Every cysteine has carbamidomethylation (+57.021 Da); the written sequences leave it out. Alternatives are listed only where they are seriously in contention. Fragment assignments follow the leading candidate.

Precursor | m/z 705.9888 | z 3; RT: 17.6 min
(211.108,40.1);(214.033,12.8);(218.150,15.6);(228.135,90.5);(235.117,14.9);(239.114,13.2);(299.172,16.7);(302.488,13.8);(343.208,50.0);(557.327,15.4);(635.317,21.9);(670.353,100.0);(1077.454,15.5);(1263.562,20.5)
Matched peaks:
| m/z | ion |
|---|---|
| 343.208 | y3 +PAR |
| 670.353 | y6 +PTE |
| 228.135 | b2 +VQ |
| 299.172 | b3 +A |
| 211.108 | b2-17 |
| 239.114 | internal TH |
Ranking: {"VQASGATHTADDYEPTEPAR": 0.90}
PTMs: none; Chemical formula: C88H134N26O35; Explained intensity: 70%; Backbone bonds with an ion: 4 of 19

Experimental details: The origin of the sample is Microbacterium sp. Proteolytic enzyme: trypsin. Instrument | Q Exactive HF.